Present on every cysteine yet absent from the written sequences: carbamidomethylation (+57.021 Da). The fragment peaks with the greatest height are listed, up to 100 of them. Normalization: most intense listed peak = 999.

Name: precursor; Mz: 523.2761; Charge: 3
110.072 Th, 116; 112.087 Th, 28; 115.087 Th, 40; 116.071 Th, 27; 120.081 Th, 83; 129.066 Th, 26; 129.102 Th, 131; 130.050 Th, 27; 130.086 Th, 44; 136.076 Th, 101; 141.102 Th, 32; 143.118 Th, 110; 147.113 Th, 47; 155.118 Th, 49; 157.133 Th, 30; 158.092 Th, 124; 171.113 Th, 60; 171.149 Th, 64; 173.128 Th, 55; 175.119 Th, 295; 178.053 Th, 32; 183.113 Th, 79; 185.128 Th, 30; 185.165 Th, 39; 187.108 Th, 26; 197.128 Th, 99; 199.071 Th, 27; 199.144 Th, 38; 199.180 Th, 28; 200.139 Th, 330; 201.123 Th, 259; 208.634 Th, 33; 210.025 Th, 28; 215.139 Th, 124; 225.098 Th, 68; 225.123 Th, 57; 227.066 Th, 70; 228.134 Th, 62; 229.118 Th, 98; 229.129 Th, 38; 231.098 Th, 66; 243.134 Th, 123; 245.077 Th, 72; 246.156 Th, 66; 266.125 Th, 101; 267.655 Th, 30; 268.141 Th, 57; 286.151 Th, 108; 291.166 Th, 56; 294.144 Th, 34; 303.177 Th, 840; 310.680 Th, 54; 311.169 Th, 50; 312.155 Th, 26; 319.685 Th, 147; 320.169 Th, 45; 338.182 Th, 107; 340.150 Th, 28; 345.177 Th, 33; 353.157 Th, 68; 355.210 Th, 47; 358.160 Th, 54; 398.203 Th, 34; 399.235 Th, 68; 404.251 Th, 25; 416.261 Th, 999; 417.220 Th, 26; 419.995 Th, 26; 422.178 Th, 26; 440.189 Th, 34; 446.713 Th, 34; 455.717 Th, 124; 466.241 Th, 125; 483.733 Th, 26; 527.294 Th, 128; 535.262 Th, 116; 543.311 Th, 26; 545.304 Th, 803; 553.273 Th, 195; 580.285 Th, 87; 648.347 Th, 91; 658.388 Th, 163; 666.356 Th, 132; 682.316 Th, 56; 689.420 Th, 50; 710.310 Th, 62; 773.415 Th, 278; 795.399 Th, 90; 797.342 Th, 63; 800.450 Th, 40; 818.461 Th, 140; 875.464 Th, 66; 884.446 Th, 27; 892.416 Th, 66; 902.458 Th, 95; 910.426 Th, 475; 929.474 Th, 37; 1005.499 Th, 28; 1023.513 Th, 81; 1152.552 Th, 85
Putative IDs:
- LSHQSLEDLELGAR: confident, 99%
Calculated mass: 1566.8002 Da
Share of listed intensity explained: 73%
Cleavages seen: 12 of 13
Protein's organism: Acetivibrio thermocellus
Observed mass: 1566.806 Da
Order taken from the database: L1-S2
Peak assignments: y1 = 175.119, y2 = 246.156, y3 = 303.177, y4 = 416.261, y4^2+ = 208.634, y5 = 545.304, y6 = 658.388, y7 = 773.415, y8 = 902.458, b2 = 201.123, b3 = 338.182, b4 = 466.241, b5 = 553.273, b6 = 666.356, b7 = 795.399, b7^2+ = 398.203, b8 = 910.426, b8^2+ = 455.717, b9 = 1023.513, b10 = 1152.552, y1-NH3 = 158.092, y2-NH3 = 229.129, y3-NH3 = 286.151, y4-NH3 = 399.235, y5-H2O = 527.294, y8-H2O = 884.446, b2-H2O = 183.113, b3-H2O = 320.169, b5-H2O = 535.262, b6-H2O = 648.347, b8-H2O = 892.416, b8-H2O^2+ = 446.713, b9-H2O = 1005.499, a2 = 173.128, internal-GA = 129.066, internal-LG-CO = 143.118, internal-LG = 171.113, internal-LE-CO = 215.139, internal-SH = 225.098, internal-LE-H2O = 225.123, internal-ED-H2O = 227.066, internal-DL = 229.118, internal-LE = 243.134, internal-ED = 245.077, internal-HQ = 266.125, internal-LED-H2O = 340.150, internal-SHQ = 353.157, internal-LED = 358.160, internal-SHQS = 440.189, imm(H) = 110.072, imm(R-NH3) = 112.087

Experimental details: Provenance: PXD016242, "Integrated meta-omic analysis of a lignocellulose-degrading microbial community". The sample: organism: SEM1b microbial consortium (Ruminiclostridium thermocellum, Coprothermobacter proteolyticus, Methanothermobacter thermautotrophicus and others); material: cells from culture; medium: spruce cellulose medium; time: 23 h. Protease: trypsin. Data were collected with HCD fragmentation on Q Exactive.